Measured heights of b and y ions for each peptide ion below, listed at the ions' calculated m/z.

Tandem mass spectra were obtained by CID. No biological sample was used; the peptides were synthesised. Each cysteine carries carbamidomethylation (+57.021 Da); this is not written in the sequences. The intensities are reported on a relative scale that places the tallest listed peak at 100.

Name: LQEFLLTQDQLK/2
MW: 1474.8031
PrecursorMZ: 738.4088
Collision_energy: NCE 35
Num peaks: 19
242.150 13 b2
260.197 4 y2
371.193 17 b3
388.255 9 y3
503.282 41 y4
518.261 14 b4
617.838 3 y10^2+
631.341 67 y5
681.867 7 y11^2+
732.389 59 y6
744.429 7 b6
845.473 100 y7
958.557 45 y8
973.535 16 b8
1088.562 10 b9
1105.625 38 y9
1216.621 12 b10
1234.668 67 y10
1329.705 14 b11

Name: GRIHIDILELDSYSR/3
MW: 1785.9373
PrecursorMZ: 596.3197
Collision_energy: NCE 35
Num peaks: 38
213.111 2 y3^2+
232.640 2 b4^2+
256.627 1 y4^2+
262.151 4 y2
289.182 3 b5^2+
327.214 1 b3
346.696 31 b6^2+
370.682 2 y6^2+
403.238 43 b7^2+
425.214 11 y3
435.204 4 y7^2+
459.780 58 b8^2+
464.273 7 b4
491.746 6 y8^2+
512.246 25 y4
524.301 100 b9^2+
548.288 8 y9^2+
577.357 70 b5
580.843 79 b10^2+
605.801 2 y10^2+
627.273 49 y5
638.356 35 b11^2+
662.343 3 y11^2+
681.872 11 b12^2+
692.384 14 b6
730.873 7 y12^2+
740.357 43 y6
763.404 10 b13^2+
787.415 16 y13^2+
805.468 16 b7
806.920 10 b14^2+
865.465 1 y14^2+
869.400 40 y7
918.552 6 b8
982.484 11 y8
1047.595 4 b9
1095.568 3 y9
1210.595 1 y10

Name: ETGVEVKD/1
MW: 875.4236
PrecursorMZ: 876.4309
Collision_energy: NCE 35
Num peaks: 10
262.140 8 y2
361.208 48 y3
387.187 14 b4
490.251 21 y4
516.230 41 b5
589.319 3 y5
615.298 81 b6
646.341 23 y6
743.393 100 b7
747.388 39 y7

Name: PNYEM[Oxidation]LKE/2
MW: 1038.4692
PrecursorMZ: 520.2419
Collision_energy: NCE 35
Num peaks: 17
148.060 4 y1
212.103 39 b2
276.155 21 y2
333.162 3 y5^2+
375.166 21 b3
389.239 16 y3
414.694 19 y6^2+
446.715 37 b7^2+
471.715 22 y7^2+
504.209 30 b4
536.275 21 y4
651.244 25 b5
665.317 43 y5
764.328 100 b6
828.381 90 y6
892.423 28 b7
942.424 37 y7

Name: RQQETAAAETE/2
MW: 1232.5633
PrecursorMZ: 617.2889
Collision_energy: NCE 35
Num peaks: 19
249.108 23 y2
285.167 2 b2
378.151 10 y3
393.199 1 b7^2+
413.226 2 b3
428.717 7 b8^2+
449.188 9 y4
493.239 15 b9^2+
520.225 8 y5
542.268 4 b4
543.762 100 b10^2+
591.262 7 y6
643.316 5 b5
692.310 2 y7
714.353 13 b6
785.390 26 b7
856.427 38 b8
985.470 61 b9
1086.517 5 b10

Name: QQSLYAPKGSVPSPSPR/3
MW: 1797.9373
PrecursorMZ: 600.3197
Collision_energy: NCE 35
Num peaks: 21
228.632 2 y4^2+
257.124 3 b2
320.674 49 y6^2+
370.208 3 y7^2+
456.257 22 y4
457.241 5 b4
487.259 1 b9^2+
506.283 2 y10^2+
543.289 8 y5
554.809 24 y11^2+
580.309 3 b11^2+
590.328 37 y12^2+
620.304 2 b5
640.341 100 y6
672.351 47 b13^2+
691.341 3 b6
728.401 7 y14^2+
739.410 2 y7
771.917 36 y15^2+
826.442 3 y8
883.463 7 y9

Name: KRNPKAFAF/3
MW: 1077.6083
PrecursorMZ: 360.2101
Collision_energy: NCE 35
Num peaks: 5
166.086 27 y1
237.123 2 y2
348.219 3 b6^2+
421.753 6 b7^2+
457.272 100 b8^2+

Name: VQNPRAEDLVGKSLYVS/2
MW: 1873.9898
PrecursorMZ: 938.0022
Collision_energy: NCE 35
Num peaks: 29
342.177 2 b3
568.298 3 y5
595.331 5 b5
605.322 1 y11^2+
654.357 6 b12^2+
666.368 4 b6
696.393 4 y6
697.873 16 b13^2+
753.414 17 y7
754.415 21 b14^2+
767.417 9 y14^2+
795.411 16 b7
824.439 10 y15^2+
835.947 28 b15^2+
852.483 4 y8
885.481 88 b16^2+
888.468 2 y16^2+
910.438 53 b8
965.567 13 y9
1023.522 26 b9
1080.594 4 y10
1122.590 100 b10
1179.612 20 b11
1280.673 3 y12
1307.707 25 b12
1394.739 2 b13
1507.823 1 b14
1533.827 2 y14
1647.870 2 y15